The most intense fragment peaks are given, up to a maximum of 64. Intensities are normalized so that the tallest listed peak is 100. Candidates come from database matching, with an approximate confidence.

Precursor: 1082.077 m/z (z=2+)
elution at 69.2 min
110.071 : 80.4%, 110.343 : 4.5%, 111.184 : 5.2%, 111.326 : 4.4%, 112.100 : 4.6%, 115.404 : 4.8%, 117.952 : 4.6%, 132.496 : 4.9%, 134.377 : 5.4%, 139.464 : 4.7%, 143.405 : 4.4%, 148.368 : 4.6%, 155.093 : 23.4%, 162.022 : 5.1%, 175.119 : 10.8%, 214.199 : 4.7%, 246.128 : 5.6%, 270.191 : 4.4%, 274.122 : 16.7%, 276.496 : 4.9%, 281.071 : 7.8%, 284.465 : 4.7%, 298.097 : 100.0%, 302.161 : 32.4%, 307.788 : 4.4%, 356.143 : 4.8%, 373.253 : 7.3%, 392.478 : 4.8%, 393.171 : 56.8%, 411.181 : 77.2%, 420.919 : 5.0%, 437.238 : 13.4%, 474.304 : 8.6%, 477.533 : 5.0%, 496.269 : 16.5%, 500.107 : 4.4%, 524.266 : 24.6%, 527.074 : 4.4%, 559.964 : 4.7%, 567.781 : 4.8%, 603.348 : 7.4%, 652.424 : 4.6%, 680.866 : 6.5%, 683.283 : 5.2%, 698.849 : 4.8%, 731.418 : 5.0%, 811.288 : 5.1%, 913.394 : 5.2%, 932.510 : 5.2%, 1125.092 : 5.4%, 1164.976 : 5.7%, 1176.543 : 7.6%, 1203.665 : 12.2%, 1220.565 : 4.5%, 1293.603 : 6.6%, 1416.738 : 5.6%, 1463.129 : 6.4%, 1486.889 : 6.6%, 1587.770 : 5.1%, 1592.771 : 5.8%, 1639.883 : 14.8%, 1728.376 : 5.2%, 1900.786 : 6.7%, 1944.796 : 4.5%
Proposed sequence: HC[+57.0215]LLPPLESLATVEETVVR 99%
Modified residues: carbamidomethylation on C2; Chemical formula: C95H159N25O30S; Calculated monoisotopic mass: 2162.1405 Da; Share of listed intensity explained: 61%; Protein's organism: Homo sapiens; Observed mass: 2162.139 Da; Residues whose order the peaks leave open: H1-C2, P5-E8, S9-A11, T12-E14
Assignments:
b2: 298.097
Imm-H: 110.071
b3: 411.181
b3-H2O: 393.171
b4: 524.266
internal-C[+57.0215]L: 274.122
a4: 496.269
y15: 1639.883
internal-PPLE: 437.238
y11: 1203.665
y1: 175.119
y4: 474.304
y5: 603.348
y3: 373.253
internal-C[+57.0215]L-CO: 246.128
y8: 932.510

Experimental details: Sample from Homo sapiens. Experimental condition: clinical group: histologically normal; time: adult; material: monocytes; extract: basic reversed-phase peptide fractionation; method: basic reversed-phase fractionation, LTQ Orbitrap Velos; fraction: 18. For these spectra the fragmentation method was HCD.